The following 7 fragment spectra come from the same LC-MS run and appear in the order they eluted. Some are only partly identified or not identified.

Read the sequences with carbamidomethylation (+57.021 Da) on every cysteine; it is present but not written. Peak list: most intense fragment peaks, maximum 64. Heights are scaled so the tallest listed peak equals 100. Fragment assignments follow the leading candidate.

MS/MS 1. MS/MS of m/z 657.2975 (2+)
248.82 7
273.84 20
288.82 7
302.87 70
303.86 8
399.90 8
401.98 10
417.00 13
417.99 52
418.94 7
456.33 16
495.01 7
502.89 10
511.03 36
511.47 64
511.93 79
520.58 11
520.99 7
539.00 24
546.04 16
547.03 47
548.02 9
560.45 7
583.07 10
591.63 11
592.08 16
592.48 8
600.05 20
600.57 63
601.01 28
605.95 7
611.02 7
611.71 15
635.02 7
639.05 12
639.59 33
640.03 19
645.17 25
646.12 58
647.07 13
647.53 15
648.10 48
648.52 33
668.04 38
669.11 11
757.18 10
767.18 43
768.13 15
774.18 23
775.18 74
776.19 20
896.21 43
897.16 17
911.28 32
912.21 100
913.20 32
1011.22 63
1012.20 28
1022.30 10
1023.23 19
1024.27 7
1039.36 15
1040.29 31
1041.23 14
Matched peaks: 302.87 (y3) | 417.99 (y4) | 547.03 (y5) | 646.12 (y6) | 775.18 (y7) | 912.21 (y8) | 1040.29 (y9) | 520.58 (y9++) | 600.57 (y10++) | 273.84 (b2) | 401.98 (b3) | 539.00 (b4) | 668.04 (b5) | 767.18 (b6) | 896.21 (b7) | 1011.22 (b8) | 399.90 (y4-H2O) | 757.18 (y7-H2O) | 1022.30 (y9-H2O) | 1023.23 (y9-NH3) | 520.99 (b4-H2O) | 511.03 (a4) | 648.10 (p-H2O++) | 418.94 (y4 isotope) | 548.02 (y5 isotope) | 647.07 (y6 isotope) | 669.11 (b5 isotope) | 768.13 (b6 isotope) | 776.19 (y7 isotope) | 897.16 (b7 isotope) | 913.20 (y8 isotope) | 1012.20 (b8 isotope) | 1024.27 (y9-NH3 isotope) | 1041.23 (y9 isotope)
Likeliest peptide: LCQHEVEN(deam)GAR
Estimated confidence: 98%

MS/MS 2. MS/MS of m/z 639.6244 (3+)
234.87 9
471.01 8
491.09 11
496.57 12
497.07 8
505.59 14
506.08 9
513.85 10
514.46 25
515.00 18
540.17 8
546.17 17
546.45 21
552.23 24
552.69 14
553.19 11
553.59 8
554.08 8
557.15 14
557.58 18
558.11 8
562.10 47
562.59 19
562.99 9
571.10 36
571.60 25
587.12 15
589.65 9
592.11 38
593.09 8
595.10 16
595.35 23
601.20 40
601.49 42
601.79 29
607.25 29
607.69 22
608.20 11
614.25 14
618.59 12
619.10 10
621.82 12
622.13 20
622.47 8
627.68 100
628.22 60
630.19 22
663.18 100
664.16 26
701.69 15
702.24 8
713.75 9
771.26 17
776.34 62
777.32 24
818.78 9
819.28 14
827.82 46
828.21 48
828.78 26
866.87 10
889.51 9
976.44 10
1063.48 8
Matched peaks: 491.09 (y4) | 592.11 (y5) | 776.34 (y7) | 889.51 (y8) | 976.44 (y9) | 1063.48 (y10) | 701.69 (y13++) | 828.21 (y15++) | 630.19 (b5) | 471.01 (b8++) | 571.10 (b10++) | 627.68 (b11++) | 713.75 (b13++) | 771.26 (b14++) | 497.07 (b4-H2O) | 562.10 (b10-H2O++) | 601.20 (y11++ or y16+++) | 663.18 (y6 or b12++) | 593.09 (y5 isotope) | 777.32 (y7 isotope)
Likeliest peptide: DFN(deam)HDSHSSILATDQTK
Estimated confidence: 95%

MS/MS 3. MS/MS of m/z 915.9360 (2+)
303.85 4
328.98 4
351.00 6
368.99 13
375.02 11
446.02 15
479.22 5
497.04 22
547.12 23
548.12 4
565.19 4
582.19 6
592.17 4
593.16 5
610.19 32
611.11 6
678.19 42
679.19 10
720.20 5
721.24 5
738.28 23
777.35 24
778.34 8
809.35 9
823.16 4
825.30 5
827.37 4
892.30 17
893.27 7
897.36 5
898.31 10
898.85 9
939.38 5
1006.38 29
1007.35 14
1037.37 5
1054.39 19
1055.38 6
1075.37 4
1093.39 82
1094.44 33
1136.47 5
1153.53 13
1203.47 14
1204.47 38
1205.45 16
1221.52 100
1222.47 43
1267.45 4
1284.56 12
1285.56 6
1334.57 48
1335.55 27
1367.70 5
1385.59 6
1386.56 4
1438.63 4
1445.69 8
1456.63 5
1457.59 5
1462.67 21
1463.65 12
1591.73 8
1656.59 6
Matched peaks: 375.02 (y3) | 446.02 (y4) | 678.19 (y6) | 777.35 (y7) | 892.30 (y8) | 1006.38 (y9) | 1093.39 (y10) | 1221.52 (y11) | 1334.57 (y12) | 1462.67 (y13) | 1591.73 (y14) | 368.99 (b4) | 497.04 (b5) | 610.19 (b6) | 738.28 (b7) | 825.30 (b8) | 939.38 (b9) | 1054.39 (b10) | 1153.53 (b11) | 1284.56 (b12) | 1385.59 (b13) | 1456.63 (b14) | 1656.59 (b16) | 1075.37 (y10-H2O) | 1203.47 (y11-H2O) | 1204.47 (y11-NH3) | 1445.69 (y13-NH3) | 351.00 (b4-H2O) | 479.22 (b5-H2O) | 592.17 (b6-H2O) | 593.16 (b6-NH3) | 720.20 (b7-H2O) | 721.24 (b7-NH3) | 1037.37 (b10-NH3) | 1136.47 (b11-NH3) | 1267.45 (b12-NH3) | 1438.63 (b14-H2O) | 582.19 (a6) | 547.12 (y5 or y10++) | 611.11 (b6 isotope) | 679.19 (y6 isotope) | 778.34 (y7 isotope) | 893.27 (y8 isotope) | 1007.35 (y9 isotope) | 1055.38 (b10 isotope) | 1094.44 (y10 isotope) | 1205.45 (y11-NH3 isotope) | 1222.47 (y11 isotope) | 1285.56 (b12 isotope) | 1335.55 (y12 isotope) | 1386.56 (b13 isotope) | 1457.59 (b14 isotope) | 1463.65 (y13 isotope)
Likeliest peptide: PAAEQIQSNDVMTAAER
Estimated confidence: 98%

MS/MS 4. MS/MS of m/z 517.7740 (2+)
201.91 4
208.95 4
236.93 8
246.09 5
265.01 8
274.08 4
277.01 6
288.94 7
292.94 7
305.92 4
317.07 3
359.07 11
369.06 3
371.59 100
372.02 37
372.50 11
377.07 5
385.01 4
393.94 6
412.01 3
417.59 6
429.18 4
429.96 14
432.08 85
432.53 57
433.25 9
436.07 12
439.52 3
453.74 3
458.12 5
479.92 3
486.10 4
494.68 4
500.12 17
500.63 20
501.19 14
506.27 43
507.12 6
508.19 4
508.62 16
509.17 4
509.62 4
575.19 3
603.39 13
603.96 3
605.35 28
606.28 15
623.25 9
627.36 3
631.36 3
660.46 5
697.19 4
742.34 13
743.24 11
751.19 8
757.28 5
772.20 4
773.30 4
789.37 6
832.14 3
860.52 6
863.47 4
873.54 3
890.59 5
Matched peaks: 246.09 (y2) | 359.07 (y3) | 506.27 (y4) | 605.35 (y5) | 742.34 (y6) | 371.59 (y6++) | 436.07 (y7++) | 292.94 (b2) | 429.96 (b3) | 789.37 (b6) | 412.01 (b3-H2O) | 265.01 (a2) | 508.62 (p-H2O++) | 507.12 (y4 isotope)
Likeliest peptide: YEHVFLAR
Estimated confidence: 99%

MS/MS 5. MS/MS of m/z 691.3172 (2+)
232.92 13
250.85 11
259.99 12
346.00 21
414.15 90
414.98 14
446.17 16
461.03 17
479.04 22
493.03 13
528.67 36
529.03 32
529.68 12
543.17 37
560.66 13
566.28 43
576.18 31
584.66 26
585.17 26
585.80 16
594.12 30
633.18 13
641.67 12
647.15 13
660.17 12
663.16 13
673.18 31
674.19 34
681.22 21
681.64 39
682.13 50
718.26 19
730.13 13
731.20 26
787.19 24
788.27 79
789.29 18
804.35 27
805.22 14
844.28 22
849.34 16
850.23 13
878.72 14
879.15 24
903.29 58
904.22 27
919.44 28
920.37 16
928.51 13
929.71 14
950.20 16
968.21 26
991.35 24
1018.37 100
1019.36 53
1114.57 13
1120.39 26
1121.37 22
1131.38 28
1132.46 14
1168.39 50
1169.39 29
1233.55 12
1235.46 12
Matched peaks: 259.99 (y2) | 414.15 (y4) | 543.17 (y5) | 674.19 (y6) | 731.20 (y7) | 788.27 (y8) | 903.29 (y9) | 1018.37 (y10) | 1131.38 (y11) | 566.28 (y11++) | 250.85 (b2) | 479.04 (b4) | 594.12 (b5) | 968.21 (b9) | 1235.46 (b12) | 232.92 (b2-H2O) | 346.00 (b3-H2O) | 461.03 (b4-H2O) | 576.18 (b5-H2O) | 633.18 (b6-H2O) | 950.20 (b9-H2O) | 682.13 (p-H2O++) | 414.98 (y4 isotope) | 789.29 (y8 isotope) | 904.22 (y9 isotope) | 1019.36 (y10 isotope) | 1132.46 (y11 isotope)
Likeliest peptide: YSIDN(deam)GGMEPGLK
Estimated confidence: 99%

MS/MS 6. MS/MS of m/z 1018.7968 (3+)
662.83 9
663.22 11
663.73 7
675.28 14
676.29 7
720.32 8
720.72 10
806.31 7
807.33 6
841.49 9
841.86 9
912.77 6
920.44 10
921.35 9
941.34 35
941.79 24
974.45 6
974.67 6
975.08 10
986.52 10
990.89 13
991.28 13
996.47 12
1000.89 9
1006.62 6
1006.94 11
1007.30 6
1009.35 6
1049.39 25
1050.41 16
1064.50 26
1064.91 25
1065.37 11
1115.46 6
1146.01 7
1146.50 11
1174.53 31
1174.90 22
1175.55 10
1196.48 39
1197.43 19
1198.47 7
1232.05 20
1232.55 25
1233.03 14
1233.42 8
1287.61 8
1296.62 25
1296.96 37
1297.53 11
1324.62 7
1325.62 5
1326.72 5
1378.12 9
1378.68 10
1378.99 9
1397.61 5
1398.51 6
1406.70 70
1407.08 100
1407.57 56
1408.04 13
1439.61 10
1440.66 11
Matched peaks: 996.47 (y8) | 1232.55 (y10) | 912.77 (y15++) | 941.34 (y16++) | 991.28 (y17++) | 1064.50 (y18++) | 1146.50 (y19++) | 1174.53 (y20++) | 1232.05 (y21++) | 1296.96 (y22++) | 1378.12 (y23++) | 1407.08 (y24++) | 1287.61 (y22-H2O++) | 1397.61 (y24-H2O++)
Likeliest peptide: LQGYEDGYFVGGCLFDHVTPEMDIYK picked at isotope +1
Estimated confidence: 90%

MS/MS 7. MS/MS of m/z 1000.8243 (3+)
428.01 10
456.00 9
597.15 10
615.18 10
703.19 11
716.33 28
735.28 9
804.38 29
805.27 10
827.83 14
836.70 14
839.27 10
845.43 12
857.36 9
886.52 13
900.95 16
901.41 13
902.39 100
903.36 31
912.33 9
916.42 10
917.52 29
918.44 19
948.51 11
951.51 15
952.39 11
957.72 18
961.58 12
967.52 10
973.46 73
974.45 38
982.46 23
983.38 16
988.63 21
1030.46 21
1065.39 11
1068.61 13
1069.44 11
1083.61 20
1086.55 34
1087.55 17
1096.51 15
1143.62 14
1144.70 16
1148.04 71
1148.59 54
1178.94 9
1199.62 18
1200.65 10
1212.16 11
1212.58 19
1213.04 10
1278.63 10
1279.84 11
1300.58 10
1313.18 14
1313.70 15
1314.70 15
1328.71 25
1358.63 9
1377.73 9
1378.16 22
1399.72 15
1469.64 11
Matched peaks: 716.33 (y6) | 845.43 (y7) | 902.39 (y8) | 973.46 (y9) | 1086.55 (y10) | 1199.62 (y11) | 1328.71 (y12) | 1399.72 (y13) | 1148.04 (y22++) | 1212.58 (y23++) | 836.70 (b16++) | 900.95 (b17++) | 1313.18 (b25++) | 1469.64 (b14-H2O) | 735.28 (b14-H2O++) | 948.51 (b18-H2O++) | 957.72 (b18++ or y27+++) | 903.36 (y8 isotope) | 1087.55 (y10 isotope) | 1200.65 (y11 isotope)
Likeliest peptide: EGQMMKPGDVIDADLAELIAGEFGHTVR picked at isotope +1
Estimated confidence: 45%
Competing matches: EGQMMKPGDVIDADLAEIIAGEFGHTVR picked at isotope +1 (45%)

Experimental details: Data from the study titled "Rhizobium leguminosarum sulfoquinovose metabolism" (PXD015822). The sample was obtained from Rhizobium cf. leguminosarum. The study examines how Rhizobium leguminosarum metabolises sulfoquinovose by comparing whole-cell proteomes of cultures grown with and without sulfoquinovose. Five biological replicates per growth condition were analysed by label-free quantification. Experimental condition: material: whole cell lysate; treatment: sulfoquinovose. Cleavage enzyme: trypsin. Tandem mass spectra were obtained on LTQ Orbitrap Elite by means of CID fragmentation. MS2 resolution: low (0.5 m/z tolerance).